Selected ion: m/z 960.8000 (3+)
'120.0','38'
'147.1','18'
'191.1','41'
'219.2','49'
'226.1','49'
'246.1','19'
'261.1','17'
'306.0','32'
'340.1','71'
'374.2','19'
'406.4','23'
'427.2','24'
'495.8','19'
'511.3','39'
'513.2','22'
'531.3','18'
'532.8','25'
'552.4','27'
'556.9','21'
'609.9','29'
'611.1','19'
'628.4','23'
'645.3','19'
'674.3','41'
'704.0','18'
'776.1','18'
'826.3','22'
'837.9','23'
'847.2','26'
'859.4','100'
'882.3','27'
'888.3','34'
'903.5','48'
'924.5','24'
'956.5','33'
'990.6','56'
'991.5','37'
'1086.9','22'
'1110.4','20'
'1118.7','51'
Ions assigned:
mz,ion
147.1,y1
246.1,y2
374.2,y3
511.3,y4
674.3,y5
903.5,y7
990.6,y8
495.8,y8++
552.4,y9++
609.9,y10++
704.0,y12++
776.1,y14++
826.3,y15++
956.5,y17++
1118.7,y20++
859.4,y23+++
888.3,y24+++
219.2,b2
306.0,b3
531.3,b5
645.3,b6
513.2,b5-H2O
191.1,a2
120.0,imm. F
991.5,y8 13C
Top candidate: FASPQNPVQM[Oxidation]LTGSSTDISTQYHQVK
P(correct): 99%
Close rivals: none
Chemical formula: C124H194N34O43S | Theoretical neutral mass: 2879.3760 Da | Precursor mass error: +0.8 ppm | Matched intensity: 67% | Bond coverage: 17 of 25

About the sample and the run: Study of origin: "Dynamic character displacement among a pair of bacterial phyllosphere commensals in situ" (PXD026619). Species listed for the study: Rhizobium sp. Leaf68 and Sphingomonas sp. Leaf257. Protease for the digest: trypsin. Data were collected with HCD fragmentation on Orbitrap Fusion. MS2 resolution: low (0.5 m/z tolerance).